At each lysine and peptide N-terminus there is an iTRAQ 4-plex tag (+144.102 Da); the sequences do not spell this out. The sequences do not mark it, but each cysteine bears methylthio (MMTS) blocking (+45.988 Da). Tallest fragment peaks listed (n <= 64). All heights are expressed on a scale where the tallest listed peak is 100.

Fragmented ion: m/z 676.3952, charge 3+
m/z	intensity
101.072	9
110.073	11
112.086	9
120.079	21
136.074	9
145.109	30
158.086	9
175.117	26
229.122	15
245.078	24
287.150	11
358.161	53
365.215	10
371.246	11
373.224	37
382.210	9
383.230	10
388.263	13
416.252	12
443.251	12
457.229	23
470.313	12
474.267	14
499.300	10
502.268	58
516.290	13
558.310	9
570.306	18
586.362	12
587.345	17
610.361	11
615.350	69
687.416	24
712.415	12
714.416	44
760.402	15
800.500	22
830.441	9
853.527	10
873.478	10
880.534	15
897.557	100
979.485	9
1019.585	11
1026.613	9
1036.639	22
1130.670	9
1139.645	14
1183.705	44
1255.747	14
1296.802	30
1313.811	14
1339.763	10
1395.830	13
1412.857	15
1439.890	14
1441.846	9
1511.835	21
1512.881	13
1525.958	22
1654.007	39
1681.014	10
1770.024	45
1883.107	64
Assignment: IDELVIFRPLTAVQLR
P(correct): 90%
Modifications: only the fixed ones
Elemental formula: C91[13C]3H159N24[15N]O24
Monoisotopic mass: 2026.2061 Da
Intensity explained: 65%
Backbone bonds with an ion: 11 of 15
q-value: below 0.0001
Protein: Chaperone protein ClpB (clpB, A0A2W1KKW6)
Protein's organism: Acidithiobacillus ferrooxidans
Residues the ladder does not order: I6-R8, V13-L15
Matched peaks: 101.072 = Q immonium | 112.086 = R-NH3 immonium | 120.079 = F immonium | 145.109 = tag ion | 175.117 = y1 | 245.078 = int DE | 358.161 = int DEL | 373.224 = b2 | 383.230 = int PLTA | 457.229 = int DELV | 474.267 = a3 | 502.268 = b3 | 586.362 = y5 | 610.361 = int PLTAVQ | 615.350 = b4 | 687.416 = y6 | 712.415 = b11-H2O^2 | 714.416 = b5 | 800.500 = y7 | 880.534 = y8-NH3 | 897.557 = y8 | 1036.639 = y9-NH3 | 1130.670 = b8 | 1183.705 = y10-NH3 | 1296.802 = y11-NH3 | 1313.811 = y11 | 1395.830 = y12-NH3 | 1412.857 = y12 | 1441.846 = b11 | 1512.881 = b12 | 1525.958 = y13 | 1770.024 = y15

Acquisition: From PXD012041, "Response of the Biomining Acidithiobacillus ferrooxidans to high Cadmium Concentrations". Sample origin: Acidithiobacillus ferrooxidans ATCC 53993. Sample details: strain: ATCC 53993; material: cells; itraq mix: control (114), adapted to 100 mM CdSO4 (115), 60 min shock in 75 mM CdSO4 (116). Digest: trypsin. The mass spectrometer was TripleTOF 5600.